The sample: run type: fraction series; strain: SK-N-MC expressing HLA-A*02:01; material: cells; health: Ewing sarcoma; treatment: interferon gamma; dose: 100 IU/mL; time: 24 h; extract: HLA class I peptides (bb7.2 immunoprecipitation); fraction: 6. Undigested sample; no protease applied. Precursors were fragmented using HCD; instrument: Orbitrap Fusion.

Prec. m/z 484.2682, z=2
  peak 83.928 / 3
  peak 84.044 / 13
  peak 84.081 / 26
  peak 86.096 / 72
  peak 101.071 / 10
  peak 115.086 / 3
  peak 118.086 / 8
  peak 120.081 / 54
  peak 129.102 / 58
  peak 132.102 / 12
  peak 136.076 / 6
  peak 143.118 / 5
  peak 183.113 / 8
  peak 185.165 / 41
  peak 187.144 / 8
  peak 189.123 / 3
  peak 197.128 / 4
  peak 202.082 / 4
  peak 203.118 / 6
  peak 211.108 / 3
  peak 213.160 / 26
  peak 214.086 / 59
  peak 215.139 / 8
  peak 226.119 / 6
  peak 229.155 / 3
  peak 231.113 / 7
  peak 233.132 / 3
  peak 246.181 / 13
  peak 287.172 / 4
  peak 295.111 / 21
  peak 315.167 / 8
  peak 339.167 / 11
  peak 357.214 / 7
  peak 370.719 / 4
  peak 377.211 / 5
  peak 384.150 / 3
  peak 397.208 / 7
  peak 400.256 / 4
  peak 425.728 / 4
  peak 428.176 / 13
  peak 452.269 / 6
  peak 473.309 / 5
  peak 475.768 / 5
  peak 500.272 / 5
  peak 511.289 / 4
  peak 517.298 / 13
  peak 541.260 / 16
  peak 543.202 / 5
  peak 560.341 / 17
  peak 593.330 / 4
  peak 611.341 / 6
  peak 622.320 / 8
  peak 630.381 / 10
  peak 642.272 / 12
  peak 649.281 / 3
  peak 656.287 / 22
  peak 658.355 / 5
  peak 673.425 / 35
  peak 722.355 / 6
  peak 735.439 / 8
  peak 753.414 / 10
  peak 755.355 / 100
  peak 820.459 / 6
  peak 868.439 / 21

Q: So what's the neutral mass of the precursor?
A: The value is 966.522 Da, the product of (m/z − 1.00728) and 2.

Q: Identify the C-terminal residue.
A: Residue: valine (V).

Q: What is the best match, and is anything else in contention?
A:
* FM(+15.99)LSGGLKV - confident, 99%

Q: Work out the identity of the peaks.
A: 84.081: imm(K-NH3) | 86.096: imm(L/I) | 118.086: y1 | 120.081: imm(F) | 202.082: SGG internal | 229.155: y2-NH3 | 231.113: b2-CH4SO | 246.181: y2 | 295.111: b2 | 315.167: LSGG internal | 425.728: b8++ | 452.269: prec-CH4SO++ | 473.309: y5 | 560.341: y6 | 658.355: b7-CH4SO | 673.425: y7 | 722.355: b7 | 820.459: y8

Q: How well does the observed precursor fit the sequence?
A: Since the calculated m/z is 484.2677, the error works out to +1.0 ppm.